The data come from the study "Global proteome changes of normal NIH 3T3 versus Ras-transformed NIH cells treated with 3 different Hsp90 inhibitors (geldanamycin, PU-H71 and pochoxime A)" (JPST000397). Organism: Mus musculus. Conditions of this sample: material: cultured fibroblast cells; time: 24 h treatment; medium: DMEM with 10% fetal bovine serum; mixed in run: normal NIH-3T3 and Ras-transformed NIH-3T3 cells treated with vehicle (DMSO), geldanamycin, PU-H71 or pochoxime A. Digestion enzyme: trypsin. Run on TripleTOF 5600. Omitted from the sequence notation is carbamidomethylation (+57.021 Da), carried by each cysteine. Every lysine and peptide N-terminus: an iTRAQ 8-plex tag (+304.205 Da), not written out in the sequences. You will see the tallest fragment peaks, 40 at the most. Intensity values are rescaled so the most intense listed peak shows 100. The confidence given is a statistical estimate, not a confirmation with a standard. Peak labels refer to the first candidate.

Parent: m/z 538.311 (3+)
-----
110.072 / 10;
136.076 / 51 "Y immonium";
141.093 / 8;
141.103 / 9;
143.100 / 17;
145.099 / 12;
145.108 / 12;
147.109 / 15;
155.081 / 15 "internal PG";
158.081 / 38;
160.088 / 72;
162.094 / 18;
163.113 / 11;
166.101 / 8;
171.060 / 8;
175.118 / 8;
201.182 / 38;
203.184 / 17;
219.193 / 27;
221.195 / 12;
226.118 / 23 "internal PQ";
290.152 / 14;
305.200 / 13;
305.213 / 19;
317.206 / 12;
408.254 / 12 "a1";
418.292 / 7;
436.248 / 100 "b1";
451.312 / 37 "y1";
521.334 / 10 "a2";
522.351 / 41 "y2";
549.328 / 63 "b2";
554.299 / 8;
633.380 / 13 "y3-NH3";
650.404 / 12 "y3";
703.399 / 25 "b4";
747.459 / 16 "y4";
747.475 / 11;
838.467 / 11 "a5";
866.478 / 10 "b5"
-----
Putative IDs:
  MIPGYPQAK [0.99]
Mods: only the fixed ones; Calculated mass: 1611.9268 Da; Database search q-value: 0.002; Source protein: Anoctamin-10 (Ano10, Q8BH79); Species: Mus musculus; Neutral mass: 1611.911 Da; Order not shown by the fragments: P3-G4